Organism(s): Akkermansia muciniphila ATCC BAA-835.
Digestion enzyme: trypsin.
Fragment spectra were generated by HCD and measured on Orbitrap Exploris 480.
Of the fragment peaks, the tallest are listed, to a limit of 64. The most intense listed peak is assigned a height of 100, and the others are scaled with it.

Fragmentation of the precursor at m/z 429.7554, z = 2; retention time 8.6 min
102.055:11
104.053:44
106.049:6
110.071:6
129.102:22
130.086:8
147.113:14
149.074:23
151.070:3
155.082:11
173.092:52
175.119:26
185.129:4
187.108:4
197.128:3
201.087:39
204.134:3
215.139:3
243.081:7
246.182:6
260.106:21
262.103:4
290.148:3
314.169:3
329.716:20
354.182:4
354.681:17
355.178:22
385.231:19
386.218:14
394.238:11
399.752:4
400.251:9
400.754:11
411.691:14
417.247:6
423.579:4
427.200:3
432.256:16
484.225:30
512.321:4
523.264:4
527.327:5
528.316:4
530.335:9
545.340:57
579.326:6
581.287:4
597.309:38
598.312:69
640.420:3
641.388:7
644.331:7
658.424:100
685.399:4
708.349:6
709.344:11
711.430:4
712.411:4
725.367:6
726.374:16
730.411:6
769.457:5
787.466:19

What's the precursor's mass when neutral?
Take the m/z, subtract 1.00728, multiply what remains by 2, and you get 857.496 Da.

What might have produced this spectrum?
AEIIREK
Reliability: confident, 99%
Competing matches: nothing close

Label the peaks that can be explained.
y5: 658.424
y4: 545.340
a2: 173.092
b2: 201.087
y1-H2O: 129.102
y5 2+: 329.716
y6: 787.466
y6-H2O 2+: 385.231
y3: 432.256
y1: 147.113
Imm-E: 102.055
y6 2+: 394.238
y1-NH3: 130.086
y4-H2O: 527.327
y6-H2O: 769.457
y4-NH3: 528.316
int. EIIR: 512.321
y5-H2O: 640.420
b3: 314.169

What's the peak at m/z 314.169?
It is b3 at m/z 314.169: the first 3 residues (AEI), charge 1+.